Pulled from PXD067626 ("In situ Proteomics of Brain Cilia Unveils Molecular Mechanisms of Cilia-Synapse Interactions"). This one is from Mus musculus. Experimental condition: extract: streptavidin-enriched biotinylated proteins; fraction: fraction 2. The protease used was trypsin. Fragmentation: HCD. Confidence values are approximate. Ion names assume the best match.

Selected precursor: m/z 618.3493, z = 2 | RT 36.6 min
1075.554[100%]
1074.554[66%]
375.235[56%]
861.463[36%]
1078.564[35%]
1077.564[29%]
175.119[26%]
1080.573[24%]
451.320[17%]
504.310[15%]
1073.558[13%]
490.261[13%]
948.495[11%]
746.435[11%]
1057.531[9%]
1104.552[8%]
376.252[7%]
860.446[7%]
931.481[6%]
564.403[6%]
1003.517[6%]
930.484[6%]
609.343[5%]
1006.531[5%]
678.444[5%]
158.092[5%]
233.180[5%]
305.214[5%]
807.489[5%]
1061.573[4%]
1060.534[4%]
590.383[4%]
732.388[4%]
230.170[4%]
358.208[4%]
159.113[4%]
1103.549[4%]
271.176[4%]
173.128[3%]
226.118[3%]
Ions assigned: 175.119 is y1+, 375.235 is y3+, 490.261 is y4+, 732.388 is y6+, 860.446 is y7+, 376.252 is b1+, 504.310 is b2+, 746.435 is b4+, 861.463 is b5+, 948.495 is b6+, 1061.573 is b7+, 158.092 is y1-NH3+, 271.176 is y2-NH3+, 358.208 is y3-NH3+, 930.484 is b6-H2O+, 609.343 is precursor-H2O++, 305.214 is intact tag, 931.481 is b6-H2O+ 13C
Candidate sequences: {"[TMTpro]-AQIEDSLR": "99%"}
Formula: C46[13C]7H91N13[15N]2O18
Calculated monoisotopic mass: 1234.6842 Da
Bond coverage: 6 of 7
Source protein: Coiled-coil domain-containing protein 124 (Ccdc124, Q9D8X2)
Species: Mus musculus
Observed mass: 1234.684 Da
Residues the ladder does not order: I3-E4